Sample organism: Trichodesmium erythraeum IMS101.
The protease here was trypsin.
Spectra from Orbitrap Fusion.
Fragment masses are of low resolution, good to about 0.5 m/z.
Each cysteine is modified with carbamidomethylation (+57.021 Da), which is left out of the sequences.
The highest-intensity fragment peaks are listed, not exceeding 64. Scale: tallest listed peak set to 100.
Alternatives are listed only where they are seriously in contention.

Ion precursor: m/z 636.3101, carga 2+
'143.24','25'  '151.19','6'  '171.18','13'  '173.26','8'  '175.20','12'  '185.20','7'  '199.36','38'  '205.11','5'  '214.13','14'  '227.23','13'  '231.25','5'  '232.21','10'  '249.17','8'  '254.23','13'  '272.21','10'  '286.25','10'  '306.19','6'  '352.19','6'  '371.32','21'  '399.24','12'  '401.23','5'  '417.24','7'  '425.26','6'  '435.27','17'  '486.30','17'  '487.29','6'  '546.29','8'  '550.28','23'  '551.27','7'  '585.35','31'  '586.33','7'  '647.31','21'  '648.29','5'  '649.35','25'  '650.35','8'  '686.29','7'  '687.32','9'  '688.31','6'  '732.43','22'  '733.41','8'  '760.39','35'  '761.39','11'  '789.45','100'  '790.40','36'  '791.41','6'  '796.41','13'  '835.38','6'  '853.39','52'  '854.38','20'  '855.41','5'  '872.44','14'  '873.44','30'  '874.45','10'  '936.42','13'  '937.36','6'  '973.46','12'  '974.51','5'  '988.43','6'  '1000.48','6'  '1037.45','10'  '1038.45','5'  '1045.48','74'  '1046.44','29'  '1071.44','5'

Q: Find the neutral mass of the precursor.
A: A neutral mass of 1270.606 Da follows from (m/z − 1.00728) × 2.

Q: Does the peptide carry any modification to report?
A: Yes. Modification list: oxidation on M4 and oxidation on M10.

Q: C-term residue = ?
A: R, arginine.

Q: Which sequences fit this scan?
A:
1. GITM[+15.9949]GFVDLM[+15.9949]R | 0.99

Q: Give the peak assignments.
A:
y1	175.20
y3	435.27
y4	550.28
y5	649.35
y6	796.41
y7	853.39
y8	1000.48
b2	171.18
b3	272.21
y3-H2O	417.24
y7-H2O	835.38
b3-H2O	254.23
b4-H2O	401.23
a2	143.24
y5+i	650.35
y7+i	854.38

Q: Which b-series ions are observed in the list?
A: b2 and b3.

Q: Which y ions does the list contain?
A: y1, y3, y4, y5, y6, y7 and y8.